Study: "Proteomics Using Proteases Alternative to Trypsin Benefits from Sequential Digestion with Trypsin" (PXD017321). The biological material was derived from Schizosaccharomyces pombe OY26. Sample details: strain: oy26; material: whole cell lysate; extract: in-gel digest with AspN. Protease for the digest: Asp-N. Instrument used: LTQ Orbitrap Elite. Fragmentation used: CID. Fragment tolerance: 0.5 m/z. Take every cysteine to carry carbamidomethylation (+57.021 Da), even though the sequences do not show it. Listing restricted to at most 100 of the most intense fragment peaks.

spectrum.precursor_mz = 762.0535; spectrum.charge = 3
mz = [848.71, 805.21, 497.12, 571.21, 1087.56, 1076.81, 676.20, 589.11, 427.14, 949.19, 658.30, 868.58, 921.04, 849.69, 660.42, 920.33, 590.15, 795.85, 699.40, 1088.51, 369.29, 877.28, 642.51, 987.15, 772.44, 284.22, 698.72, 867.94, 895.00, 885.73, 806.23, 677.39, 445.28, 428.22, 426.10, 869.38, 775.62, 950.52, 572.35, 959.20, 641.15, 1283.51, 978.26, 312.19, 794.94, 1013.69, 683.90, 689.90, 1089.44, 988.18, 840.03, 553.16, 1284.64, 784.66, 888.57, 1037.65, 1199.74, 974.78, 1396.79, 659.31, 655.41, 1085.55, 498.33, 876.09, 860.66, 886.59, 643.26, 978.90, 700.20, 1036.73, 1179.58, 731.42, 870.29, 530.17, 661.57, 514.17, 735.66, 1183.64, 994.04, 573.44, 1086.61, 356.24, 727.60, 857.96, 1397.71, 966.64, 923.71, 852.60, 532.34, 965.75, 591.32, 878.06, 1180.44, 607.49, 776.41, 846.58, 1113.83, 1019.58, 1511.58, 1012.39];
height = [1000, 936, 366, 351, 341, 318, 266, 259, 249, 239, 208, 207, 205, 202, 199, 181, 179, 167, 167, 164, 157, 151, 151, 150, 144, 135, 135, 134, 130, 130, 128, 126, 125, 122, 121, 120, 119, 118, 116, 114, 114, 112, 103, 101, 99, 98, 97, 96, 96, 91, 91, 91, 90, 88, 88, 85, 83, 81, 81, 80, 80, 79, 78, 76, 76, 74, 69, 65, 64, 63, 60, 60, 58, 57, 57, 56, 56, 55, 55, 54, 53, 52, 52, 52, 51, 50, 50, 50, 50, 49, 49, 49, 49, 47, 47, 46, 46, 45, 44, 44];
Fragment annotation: y4+ 445.28; y5+ +S 532.34; y6+ +G 589.11; y7+ +S 676.20; y9+ +LV 888.57; b3+ +(+26.02)-DGI 312.19; b4+ +G 369.29; b5+ +G 426.10; b6+ +A 497.12; b7+ +Y 660.42; b8+ +A 731.42; b11+ +ENL 1087.56; b13+ +PV 1283.51; b13++ 642.51; b14+ +I 1396.79; b14++ 698.72; b16++ +LV 805.21; b17++ +S 848.71; b18++ +G 877.28; b19++ +S 920.33; b22++ +PNT 1076.81; y4-H2O+ 427.14; y5-H2O+ 514.17; y6-H2O+ 571.21; y7-H2O+ 658.30; y12-H2O+ 1179.58; b14-H2O++ 689.90; b18-H2O++ 867.94; a3+ 284.22; y6-H2O+ isotope 572.35; y7-H2O+ isotope 659.31; b7+ isotope 661.57; y7+ isotope 677.39; b11+ isotope 1088.51; y12-H2O+ isotope 1180.44; b13+ isotope 1284.64; b14+ isotope 1397.71
Proposed peptide: (+26.02)-DGIGGAYAENLPVILVSGSPNTN (prob. 90%)
PTMs: an acetaldehyde adduct on the N-terminus | Monoisotopic mass: 2283.1383 Da | Matched intensity: 56% | Backbone bonds with an ion: 14 of 22 | Species: Schizosaccharomyces pombe | Observed mass: 2283.139 Da | Stretches of unproven order: D1-I3, E9-L11, P12-V13, L15-V16, P20-T22